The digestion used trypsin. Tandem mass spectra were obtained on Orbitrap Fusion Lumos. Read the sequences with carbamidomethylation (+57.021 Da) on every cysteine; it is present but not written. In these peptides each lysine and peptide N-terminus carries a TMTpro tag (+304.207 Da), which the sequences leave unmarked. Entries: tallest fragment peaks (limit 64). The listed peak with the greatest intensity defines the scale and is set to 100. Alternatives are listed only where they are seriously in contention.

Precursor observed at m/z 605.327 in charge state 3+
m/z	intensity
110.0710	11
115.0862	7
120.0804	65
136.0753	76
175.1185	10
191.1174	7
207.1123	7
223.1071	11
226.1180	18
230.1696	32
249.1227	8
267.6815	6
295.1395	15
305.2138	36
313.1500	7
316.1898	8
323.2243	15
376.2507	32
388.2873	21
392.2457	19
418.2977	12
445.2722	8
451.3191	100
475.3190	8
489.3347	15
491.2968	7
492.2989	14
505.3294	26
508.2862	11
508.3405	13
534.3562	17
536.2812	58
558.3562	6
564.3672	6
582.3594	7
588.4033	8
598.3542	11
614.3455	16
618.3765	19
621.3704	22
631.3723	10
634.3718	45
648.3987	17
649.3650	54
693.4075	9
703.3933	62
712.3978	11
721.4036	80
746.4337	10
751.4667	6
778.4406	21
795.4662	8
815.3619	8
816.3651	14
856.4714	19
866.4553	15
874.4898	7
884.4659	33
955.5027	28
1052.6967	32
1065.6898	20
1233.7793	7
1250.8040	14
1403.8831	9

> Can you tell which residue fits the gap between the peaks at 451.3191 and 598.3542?
The difference is 147.0351, which corresponds to methionine (M) with oxidation, residue mass 147.0354.

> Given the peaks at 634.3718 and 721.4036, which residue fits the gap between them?
The step is 87.0318; serine (S) has residue mass 87.0320 and matches it.

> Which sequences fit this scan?
* SLESYAFNM(+15.99)K - 0.99

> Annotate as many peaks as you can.
120.0804 immonium F | 136.0753 immonium Y | 305.2138 tag ion | 392.2457 b1 | 451.3191 y1 | 505.3294 b2 | 534.3562 y2-CH4SO | 598.3542 y2 | 634.3718 b3 | 648.3987 y3-CH4SO | 693.4075 a4 | 703.3933 b4-H2O | 712.3978 y3 | 721.4036 b4 | 795.4662 y4-CH4SO | 856.4714 a5 | 866.4553 b5-H2O | 884.4659 b5 | 955.5027 b6

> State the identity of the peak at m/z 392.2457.
m/z 392.2457 represents b1, namely the first residue (S), charge 1+.

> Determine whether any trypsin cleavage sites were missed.
No.

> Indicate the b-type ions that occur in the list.
b1, b2, b3, b4, b5 and b6.